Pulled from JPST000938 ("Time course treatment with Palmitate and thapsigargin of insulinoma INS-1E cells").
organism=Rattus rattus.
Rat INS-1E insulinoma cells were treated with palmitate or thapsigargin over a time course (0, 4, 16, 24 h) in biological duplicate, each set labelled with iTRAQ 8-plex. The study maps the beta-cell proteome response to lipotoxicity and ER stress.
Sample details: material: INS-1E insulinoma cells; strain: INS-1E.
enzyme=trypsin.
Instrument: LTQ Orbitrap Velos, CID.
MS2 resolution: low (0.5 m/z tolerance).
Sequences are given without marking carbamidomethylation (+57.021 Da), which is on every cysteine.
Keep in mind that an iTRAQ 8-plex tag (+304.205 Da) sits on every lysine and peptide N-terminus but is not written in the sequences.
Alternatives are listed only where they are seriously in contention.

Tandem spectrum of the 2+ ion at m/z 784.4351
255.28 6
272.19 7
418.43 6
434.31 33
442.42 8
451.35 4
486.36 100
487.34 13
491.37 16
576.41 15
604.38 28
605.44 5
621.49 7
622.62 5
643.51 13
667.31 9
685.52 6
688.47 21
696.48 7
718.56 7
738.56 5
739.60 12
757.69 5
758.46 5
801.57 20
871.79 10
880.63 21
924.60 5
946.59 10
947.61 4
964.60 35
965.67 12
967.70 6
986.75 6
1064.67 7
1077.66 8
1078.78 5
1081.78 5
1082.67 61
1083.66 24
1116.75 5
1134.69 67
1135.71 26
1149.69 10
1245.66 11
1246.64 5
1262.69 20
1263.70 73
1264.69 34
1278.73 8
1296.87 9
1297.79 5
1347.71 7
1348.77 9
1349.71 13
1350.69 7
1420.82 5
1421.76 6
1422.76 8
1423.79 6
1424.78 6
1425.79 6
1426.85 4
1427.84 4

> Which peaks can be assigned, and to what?
272.19 y2; 486.36 y4; 688.47 y6; 801.57 y7; 964.60 y8; 1077.66 y9; 1134.69 y10; 434.31 b1; 491.37 b2; 604.38 b3; 880.63 b5; 967.70 b6; 1082.67 b7; 1296.87 b9; 255.28 y2-NH3; 946.59 y8-H2O; 1116.75 y10-H2O; 1064.67 b7-H2O; 1278.73 b9-H2O; 576.41 a3; 739.60 a4; 487.34 y4 isotope; 605.44 b3 isotope; 965.67 y8 isotope; 1078.78 y9 isotope; 1083.66 b7 isotope; 1135.71 y10 isotope; 1297.79 b9 isotope

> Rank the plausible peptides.
- EGLYLSDTLPR [99%]